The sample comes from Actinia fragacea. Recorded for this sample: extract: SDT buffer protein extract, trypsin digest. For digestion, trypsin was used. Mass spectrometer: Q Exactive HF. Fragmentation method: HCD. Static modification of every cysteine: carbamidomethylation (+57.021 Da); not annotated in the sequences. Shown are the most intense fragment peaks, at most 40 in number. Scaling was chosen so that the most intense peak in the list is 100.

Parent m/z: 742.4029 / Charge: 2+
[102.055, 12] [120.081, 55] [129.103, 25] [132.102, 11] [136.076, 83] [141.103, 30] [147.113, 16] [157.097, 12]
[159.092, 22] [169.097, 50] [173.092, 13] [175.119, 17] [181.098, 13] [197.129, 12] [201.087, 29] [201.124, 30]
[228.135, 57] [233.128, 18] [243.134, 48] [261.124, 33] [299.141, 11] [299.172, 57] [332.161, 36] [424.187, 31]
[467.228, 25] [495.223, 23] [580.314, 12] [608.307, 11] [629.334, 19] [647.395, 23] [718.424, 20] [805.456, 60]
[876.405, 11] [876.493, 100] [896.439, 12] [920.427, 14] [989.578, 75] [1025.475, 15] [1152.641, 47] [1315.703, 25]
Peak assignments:
* 175.119 = y1
* 718.424 = y6
* 805.456 = y7
* 876.493 = y8
* 989.578 = y9
* 1152.641 = y10
* 1315.703 = y11
* 169.097 = b2
* 332.161 = b3
* 495.223 = b4
* 608.307 = b5
* 141.103 = a2
* 467.228 = a4
* 580.314 = a5
* 197.129 = PV internal
* 233.128 = PY-CO internal
* 261.124 = PY internal
* 424.187 = PYY internal
* 136.076 = imm. Y
Peptide call: APYYLASAPVLYR
Match confidence: very high, 99%
Modifications: none; Formula: C72H106N16O18; Mass error: +2.8 ppm; Intensity explained: 58%; Bonds covered: 7 of 12; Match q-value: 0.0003; Protein: Choline transporter-like protein (LOC116308009, A0A6P8J2K5); Location: 165-177; Cleavage: one end was not made by the enzyme